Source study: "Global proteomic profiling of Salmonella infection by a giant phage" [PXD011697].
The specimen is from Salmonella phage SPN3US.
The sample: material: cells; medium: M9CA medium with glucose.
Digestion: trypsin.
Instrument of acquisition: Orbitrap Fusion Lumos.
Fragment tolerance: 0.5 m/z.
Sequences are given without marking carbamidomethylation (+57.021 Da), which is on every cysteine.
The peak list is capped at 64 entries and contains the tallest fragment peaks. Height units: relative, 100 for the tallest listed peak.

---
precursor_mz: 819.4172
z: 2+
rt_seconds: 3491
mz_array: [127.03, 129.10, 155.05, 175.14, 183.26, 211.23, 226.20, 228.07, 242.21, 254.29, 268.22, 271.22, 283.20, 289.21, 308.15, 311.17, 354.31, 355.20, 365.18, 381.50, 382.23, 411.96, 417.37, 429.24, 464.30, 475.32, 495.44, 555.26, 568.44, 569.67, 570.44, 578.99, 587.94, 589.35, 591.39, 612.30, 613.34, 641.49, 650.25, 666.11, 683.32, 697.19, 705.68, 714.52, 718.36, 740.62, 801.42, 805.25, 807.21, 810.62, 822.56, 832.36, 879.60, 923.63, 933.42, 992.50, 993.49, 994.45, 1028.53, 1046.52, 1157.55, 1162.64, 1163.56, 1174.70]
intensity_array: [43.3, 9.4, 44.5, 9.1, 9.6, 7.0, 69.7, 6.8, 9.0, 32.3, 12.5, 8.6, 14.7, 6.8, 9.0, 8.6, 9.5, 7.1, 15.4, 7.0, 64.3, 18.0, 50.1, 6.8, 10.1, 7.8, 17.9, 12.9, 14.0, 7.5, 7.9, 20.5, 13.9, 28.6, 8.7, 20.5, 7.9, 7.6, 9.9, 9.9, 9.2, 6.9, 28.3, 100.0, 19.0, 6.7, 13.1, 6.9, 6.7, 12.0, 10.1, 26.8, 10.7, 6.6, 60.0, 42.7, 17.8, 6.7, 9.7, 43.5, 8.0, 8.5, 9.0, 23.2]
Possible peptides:
- [-18.0106]-EVPGVQLTNEGDNRK, 0.75
Fragment assignments:
m/z 714.52: y13 2+
m/z 933.42: y8
m/z 417.37: y3
m/z 1046.52: y9
m/z 589.35: y5
m/z 832.36: y7
m/z 1174.70: y10
m/z 578.99: y10-H2O 2+
m/z 718.36: y6
m/z 365.18: b4
m/z 587.94: y10 2+
m/z 810.62: parent-H2O 2+
m/z 464.30: b5
m/z 666.11: y12 2+
m/z 1028.53: y9-H2O
m/z 129.10: y1-H2O
m/z 308.15: b3
m/z 1157.55: y10-NH3
m/z 211.23: b2